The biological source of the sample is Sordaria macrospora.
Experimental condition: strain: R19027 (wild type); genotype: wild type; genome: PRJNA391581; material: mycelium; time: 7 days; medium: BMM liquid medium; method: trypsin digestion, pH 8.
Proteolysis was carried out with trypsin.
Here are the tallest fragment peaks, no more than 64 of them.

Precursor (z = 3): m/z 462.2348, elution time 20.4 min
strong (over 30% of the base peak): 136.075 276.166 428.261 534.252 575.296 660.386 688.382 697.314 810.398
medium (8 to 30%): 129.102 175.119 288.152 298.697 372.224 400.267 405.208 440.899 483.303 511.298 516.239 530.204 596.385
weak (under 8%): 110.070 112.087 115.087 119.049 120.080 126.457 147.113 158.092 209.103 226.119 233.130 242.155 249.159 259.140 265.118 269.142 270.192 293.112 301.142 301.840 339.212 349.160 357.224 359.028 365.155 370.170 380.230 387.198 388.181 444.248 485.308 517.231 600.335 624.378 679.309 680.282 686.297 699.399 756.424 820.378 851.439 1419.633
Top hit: RISAM[+15.9949]IYEETR
ID confidence: very strong
Precursor error: +0.7 ppm; Explained intensity: 82%; Cleavages seen: 9 of 10; From protein: Histone H4 (SMACR_02364, A0A8S8ZYB3); Location: 46-56
Fragment matches:
mz,ion
428.261,b4
697.314,y5
534.252,y4
575.296,b5
136.075,imm. Y
276.166,y2
688.382,b6
660.386,a6
810.398,y6
405.208,y3
511.298,b5-64
288.152,b5^2
175.119,y1
400.267,a4
516.239,y4-18
440.899,precursor-64^3
259.140,y2-17
158.092,y1-17
624.378,b6-64
293.112,internal-YE
265.118,internal-YE-28
357.224,b3
349.160,y5^2
112.087,imm. R-17
680.282,y5-17
387.198,y3-18
270.192,b2
339.212,b3-18
851.439,b7
679.309,y5-18
388.181,y3-17
Probably mixed in: AHSSM[+15.9949]VGVDLPQK [z=3] - y1 147.113, b2 209.103, y3 372.224, y4 485.308, b5 530.204, y5 600.335, y6 699.399, y7 756.424